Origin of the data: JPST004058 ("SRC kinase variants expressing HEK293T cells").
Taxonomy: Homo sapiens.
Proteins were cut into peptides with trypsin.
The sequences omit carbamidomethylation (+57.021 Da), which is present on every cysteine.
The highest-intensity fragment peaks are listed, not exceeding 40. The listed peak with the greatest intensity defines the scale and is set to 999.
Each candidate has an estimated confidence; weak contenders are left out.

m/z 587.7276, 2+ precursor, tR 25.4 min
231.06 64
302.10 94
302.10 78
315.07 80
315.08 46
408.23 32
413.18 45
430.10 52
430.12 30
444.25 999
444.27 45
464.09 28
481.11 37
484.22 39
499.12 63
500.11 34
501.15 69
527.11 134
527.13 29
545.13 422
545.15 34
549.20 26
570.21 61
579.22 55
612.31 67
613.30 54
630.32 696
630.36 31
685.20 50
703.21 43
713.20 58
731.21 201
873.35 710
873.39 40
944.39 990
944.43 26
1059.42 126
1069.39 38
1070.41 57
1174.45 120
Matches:
  DDAY[+79.9663]WPEAK, probability 99%
Elemental formula: C50H68N11O20P
Monoisotopic mass: 1173.4380 Da
Error: +2.3 ppm
Bond coverage: 5 of 8
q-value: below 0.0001
Organism: Homo sapiens
Measured neutral mass: 1173.441 Da
Annotated peaks: 444.25 = y4, 630.32 = y5, 873.35 = y6, 944.39 = y7, 1059.42 = y8, 231.06 = b2, 302.10 = b3, 545.13 = b4, 731.21 = b5, 612.31 = y5-H2O, 613.30 = y5-NH3, 527.11 = b4-H2O, 713.20 = b5-H2O, 703.21 = a5, 1174.45 = parent, 315.07 = int(AY[+79.9663]), 413.18 = int(WPE), 430.10 = int(DAY[+79.9663]), 430.12 = int(Y[+79.9663]W), 501.15 = int(AY[+79.9663]W)